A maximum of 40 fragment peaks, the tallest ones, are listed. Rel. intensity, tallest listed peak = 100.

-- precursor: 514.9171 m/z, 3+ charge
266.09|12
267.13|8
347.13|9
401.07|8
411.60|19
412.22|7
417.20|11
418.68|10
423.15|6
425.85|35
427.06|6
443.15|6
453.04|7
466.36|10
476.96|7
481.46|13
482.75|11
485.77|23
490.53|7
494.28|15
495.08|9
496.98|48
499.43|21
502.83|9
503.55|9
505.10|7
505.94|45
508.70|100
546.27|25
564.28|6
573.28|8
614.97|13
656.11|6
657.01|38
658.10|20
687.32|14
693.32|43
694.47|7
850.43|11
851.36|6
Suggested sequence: MTVLQNYFEQNR (near certain)
PTMs: none
Chemical formula: C67H103N19O21S
Calculated monoisotopic mass: 1541.7297 Da
Precursor error: -0.1 ppm
Bond coverage: 6 of 11
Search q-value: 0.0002
From protein: V-type proton ATPase subunit G 1 (Atp6v1g1, Q9CR51)
Fragment assignments:
266.09|12 [none]
267.13|8 [none]
347.13|9 [y5 2+]
401.07|8 [none]
411.60|19 [none]
412.22|7 [none]
417.20|11 [y3]
418.68|10 [none]
423.15|6 [none]
425.85|35 [b7 2+]
427.06|6 [none]
443.15|6 [none]
453.04|7 [none]
466.36|10 [none]
476.96|7 [none]
481.46|13 [none]
482.75|11 [none]
485.77|23 [y7 2+]
490.53|7 [none]
494.28|15 [none]
495.08|9 [none]
496.98|48 [none]
499.43|21 [b8 2+]
502.83|9 [none]
503.55|9 [none]
505.10|7 [none]
505.94|45 [none]
508.70|100 [none]
546.27|25 [y4]
564.28|6 [none]
573.28|8 [b5]
614.97|13 [none]
656.11|6 [y10 2+]
657.01|38 [none]
658.10|20 [none]
687.32|14 [b6]
693.32|43 [y5]
694.47|7 [y5 iso1]
850.43|11 [b7]
851.36|6 [b7 iso1]

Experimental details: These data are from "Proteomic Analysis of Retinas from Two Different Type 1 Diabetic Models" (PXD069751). The sample is from Mus musculus. Conditions of this sample: material: retina. Peptides were generated by digestion with trypsin. Instrument = Orbitrap Eclipse; fragmentation = CID. Fragment tolerance: 0.5 m/z.